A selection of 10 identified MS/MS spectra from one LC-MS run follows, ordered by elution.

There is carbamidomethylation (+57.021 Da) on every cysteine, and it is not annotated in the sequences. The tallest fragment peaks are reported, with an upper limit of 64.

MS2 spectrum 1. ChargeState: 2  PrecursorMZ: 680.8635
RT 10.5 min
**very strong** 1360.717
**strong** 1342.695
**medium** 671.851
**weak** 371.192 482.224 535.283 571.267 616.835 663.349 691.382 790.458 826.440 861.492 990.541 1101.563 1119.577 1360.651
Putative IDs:
1. QLEEAVRPYGAK: confident
Calculated mass: 1359.7147 Da | Species: Akkermansia muciniphila
Annotated peaks:
- 371.192: b3
- 482.224: b4-H2O
- 535.283: y5
- 571.267: b5
- 616.835: y11²⁺
- 671.851: precursor-H2O²⁺
- 691.382: y6
- 790.458: y7
- 826.440: b7
- 861.492: y8
- 990.541: y9
- 1101.563: y10-H2O
- 1119.577: y10
- 1360.717: precursor

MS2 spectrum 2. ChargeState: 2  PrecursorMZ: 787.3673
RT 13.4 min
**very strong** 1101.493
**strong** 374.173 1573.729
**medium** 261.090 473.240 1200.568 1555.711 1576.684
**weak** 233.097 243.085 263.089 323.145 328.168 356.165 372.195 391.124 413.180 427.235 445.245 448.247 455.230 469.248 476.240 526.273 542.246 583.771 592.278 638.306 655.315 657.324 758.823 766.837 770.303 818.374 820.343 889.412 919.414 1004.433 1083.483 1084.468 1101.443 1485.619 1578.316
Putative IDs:
1. EMLVPDAYEGHGQK: confident
Calculated mass: 1572.7242 Da | Species: Akkermansia muciniphila
Annotated peaks:
- 233.097: a2
- 261.090: b2
- 323.145: internal HGQ
- 356.165: b3-H2O
- 374.173: b3
- 445.245: a4
- 455.230: b4-H2O
- 469.248: y4
- 473.240: b4
- 526.273: y5
- 542.246: y10-H2O²⁺
- 592.278: y11-NH3²⁺
- 655.315: y6
- 657.324: y12²⁺
- 818.374: y7
- 889.412: y8
- 919.414: b8
- 1004.433: y9
- 1083.483: y10-H2O
- 1084.468: y10-NH3
- 1101.493: y10
- 1200.568: y11
- 1573.729: precursor

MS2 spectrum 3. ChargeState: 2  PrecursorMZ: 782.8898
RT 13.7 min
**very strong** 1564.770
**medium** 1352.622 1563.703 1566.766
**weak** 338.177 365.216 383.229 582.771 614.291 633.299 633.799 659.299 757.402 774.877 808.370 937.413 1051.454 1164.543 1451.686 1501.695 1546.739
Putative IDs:
1. LVSTINEGHFEYR: confident
Calculated mass: 1563.7682 Da | Species: Akkermansia muciniphila
Annotated peaks:
- 338.177: y2
- 383.229: b4-H2O
- 582.771: y9²⁺
- 614.291: y4
- 633.299: y10²⁺
- 633.799: y10²⁺ isotope
- 757.402: b7
- 808.370: y6
- 937.413: y7
- 1051.454: y8
- 1164.543: y9
- 1352.622: y11
- 1451.686: y12
- 1564.770: precursor

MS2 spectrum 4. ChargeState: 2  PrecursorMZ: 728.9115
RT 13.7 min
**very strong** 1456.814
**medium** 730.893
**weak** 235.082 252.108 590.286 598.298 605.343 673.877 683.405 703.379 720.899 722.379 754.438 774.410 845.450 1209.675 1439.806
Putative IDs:
1. KLLEQAALSCPVK: fairly confident
Calculated mass: 1455.8119 Da | Species: Akkermansia muciniphila
Annotated peaks:
- 590.286: y5
- 683.405: b6
- 703.379: y6
- 754.438: b7
- 774.410: y7
- 845.450: y8
- 1456.814: precursor

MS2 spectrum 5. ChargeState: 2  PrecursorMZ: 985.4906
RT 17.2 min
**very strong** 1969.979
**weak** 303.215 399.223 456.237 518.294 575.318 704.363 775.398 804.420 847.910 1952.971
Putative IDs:
1. FKELGEAYEVLSDADKR: fairly confident
Calculated mass: 1968.9793 Da | Species: Akkermansia muciniphila
Annotated peaks:
- 303.215: y2
- 518.294: b4
- 575.318: b5
- 704.363: b6
- 775.398: b7
- 804.420: y7
- 847.910: y15²⁺
- 1969.979: precursor

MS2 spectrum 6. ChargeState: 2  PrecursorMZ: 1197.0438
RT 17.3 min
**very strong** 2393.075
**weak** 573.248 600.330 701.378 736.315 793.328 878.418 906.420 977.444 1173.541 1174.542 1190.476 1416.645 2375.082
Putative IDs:
1. ASGEEVYGLAGGEPEMDTPENIK: fairly confident
Calculated mass: 2392.0740 Da | Species: Akkermansia muciniphila
Annotated peaks:
- 573.248: b6
- 600.330: y5
- 701.378: y6
- 736.315: b7
- 793.328: b8
- 878.418: a9
- 906.420: b9
- 977.444: b10
- 1173.541: y10
- 1174.542: y10 isotope
- 1416.645: y13
- 2393.075: precursor

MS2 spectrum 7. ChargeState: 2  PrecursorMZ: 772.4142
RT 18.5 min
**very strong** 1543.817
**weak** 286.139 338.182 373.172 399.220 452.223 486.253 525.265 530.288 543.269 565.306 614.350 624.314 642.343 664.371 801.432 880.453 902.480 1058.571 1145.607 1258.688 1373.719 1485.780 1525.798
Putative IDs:
1. GIDISGVTHVINYR: confident
Calculated mass: 1542.8154 Da | Species: Akkermansia muciniphila
Annotated peaks:
- 286.139: b3
- 338.182: y2
- 373.172: internal DISG
- 399.220: b4
- 452.223: y3
- 486.253: b5
- 525.265: b6-H2O
- 543.269: b6
- 565.306: y4
- 614.350: a7
- 642.343: b7
- 664.371: y5
- 801.432: y6
- 880.453: b9
- 902.480: y7
- 1058.571: y9
- 1145.607: y10
- 1258.688: y11
- 1373.719: y12
- 1543.817: precursor

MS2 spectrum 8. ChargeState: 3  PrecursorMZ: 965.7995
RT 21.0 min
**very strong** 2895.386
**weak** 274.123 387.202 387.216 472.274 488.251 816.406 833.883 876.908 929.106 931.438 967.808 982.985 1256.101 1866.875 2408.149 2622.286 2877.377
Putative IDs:
1. ICLTPEDEGTHELGLSIVDADGTPLDK: fairly confident
Calculated mass: 2894.3855 Da | Species: Akkermansia muciniphila
Annotated peaks:
- 274.123: b2
- 387.202: b3
- 472.274: y4
- 488.251: b4
- 816.406: y8
- 876.908: b16²⁺
- 931.438: y9
- 982.985: b18²⁺
- 2408.149: y23
- 2622.286: y25
- 2895.386: precursor

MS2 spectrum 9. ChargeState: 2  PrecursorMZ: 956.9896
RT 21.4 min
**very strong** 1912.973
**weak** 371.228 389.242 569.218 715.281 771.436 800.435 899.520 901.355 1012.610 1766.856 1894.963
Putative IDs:
1. SPEGSEQWLKPWVELK: fairly confident
Calculated mass: 1911.9731 Da | Species: Akkermansia muciniphila
Annotated peaks:
- 371.228: y3-H2O
- 389.242: y3
- 569.218: b6-H2O
- 715.281: b7
- 771.436: y6
- 800.435: y13²⁺
- 899.520: y7
- 901.355: b8
- 1012.610: y8
- 1766.856: b15
- 1912.973: precursor

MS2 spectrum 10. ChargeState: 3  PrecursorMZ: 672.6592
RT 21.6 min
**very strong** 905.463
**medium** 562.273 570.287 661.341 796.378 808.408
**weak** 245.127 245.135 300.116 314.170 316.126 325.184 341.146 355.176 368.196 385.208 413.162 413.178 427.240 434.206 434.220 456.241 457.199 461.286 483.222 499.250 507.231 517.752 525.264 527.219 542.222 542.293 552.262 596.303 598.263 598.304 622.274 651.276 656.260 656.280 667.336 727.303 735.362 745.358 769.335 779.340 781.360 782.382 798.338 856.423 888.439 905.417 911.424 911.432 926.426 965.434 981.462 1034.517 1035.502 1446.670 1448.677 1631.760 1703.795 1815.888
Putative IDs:
1. AELAANPEWEPFVQMQR: confident
Calculated mass: 2014.9571 Da | Species: Akkermansia muciniphila
Annotated peaks:
- 245.127: internal PF
- 314.170: b3
- 316.126: internal EW
- 341.146: internal NPE
- 385.208: b4
- 413.178: internal PEW
- 434.220: y3
- 456.241: b5
- 517.752: y8²⁺
- 527.219: internal NPEW
- 542.222: internal PEWE
- 542.293: a6
- 562.273: y4
- 570.287: b6
- 661.341: y5
- 667.336: b7
- 796.378: b8
- 808.408: y6
- 888.439: y7-NH3
- 905.463: y7
- 965.434: b9-NH3
- 1034.517: y8
- 1446.670: y11
- 1631.760: y13
- 1815.888: y15

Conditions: The biological material was derived from Akkermansia muciniphila ATCC BAA-835. The study asks how glycans shape growth and protein expression of Akkermansia muciniphila, Bifidobacterium breve and Bifidobacterium longum in monoculture and pairwise co-culture. Cultures were grown anaerobically for 24 h in BHI base medium alone or with glucose + N-acetylglucosamine, mucin or arabinoxylan, with three biological replicates each, and analysed by label-free proteomics. Cleavage enzyme: trypsin. Instrument for these spectra: timsTOF Pro.